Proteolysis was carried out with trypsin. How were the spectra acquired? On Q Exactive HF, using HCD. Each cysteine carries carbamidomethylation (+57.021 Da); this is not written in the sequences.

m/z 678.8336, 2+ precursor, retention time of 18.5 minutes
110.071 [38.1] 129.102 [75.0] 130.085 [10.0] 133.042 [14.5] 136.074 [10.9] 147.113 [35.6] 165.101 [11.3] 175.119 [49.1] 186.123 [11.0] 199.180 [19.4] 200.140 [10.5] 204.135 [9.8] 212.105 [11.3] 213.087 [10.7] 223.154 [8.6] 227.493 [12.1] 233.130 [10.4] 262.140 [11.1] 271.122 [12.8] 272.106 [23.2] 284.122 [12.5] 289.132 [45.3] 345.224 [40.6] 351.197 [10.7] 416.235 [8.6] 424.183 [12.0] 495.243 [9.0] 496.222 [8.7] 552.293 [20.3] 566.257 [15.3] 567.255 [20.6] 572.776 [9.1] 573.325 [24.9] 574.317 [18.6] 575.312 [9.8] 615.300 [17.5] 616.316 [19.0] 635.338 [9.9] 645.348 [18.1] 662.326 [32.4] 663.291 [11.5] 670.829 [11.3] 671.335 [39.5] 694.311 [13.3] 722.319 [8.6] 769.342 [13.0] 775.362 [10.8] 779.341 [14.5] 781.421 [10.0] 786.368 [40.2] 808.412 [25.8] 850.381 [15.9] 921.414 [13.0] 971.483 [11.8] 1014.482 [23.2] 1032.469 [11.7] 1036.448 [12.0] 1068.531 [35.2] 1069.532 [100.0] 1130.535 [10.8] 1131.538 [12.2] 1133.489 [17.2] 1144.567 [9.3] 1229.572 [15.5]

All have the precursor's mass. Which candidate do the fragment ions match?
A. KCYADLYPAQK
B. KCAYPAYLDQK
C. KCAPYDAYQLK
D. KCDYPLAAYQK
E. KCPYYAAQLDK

The answer is E, KCPYYAAQLDK. Count the b and y ions that match: 3 for A, 3 for B, 3 for C, 3 for D and 8 for E.

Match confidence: confident, 99%
Marked peaks: 129.102 is y_1-H2O; 289.132 is b_2; 147.113 is y_1; 1068.531 is y_9; 808.412 is y_7; 272.106 is b_2-NH3; 574.317 is y_5; 645.348 is y_6; 566.257 is int(PYYAA); 133.042 is imm(C(cam)); 694.311 is b_5-H2O; 271.122 is b_2-H2O; 424.183 is int(PYY); 971.483 is y_8; 262.140 is y_2; 136.074 is imm(Y); 130.085 is y_1-NH3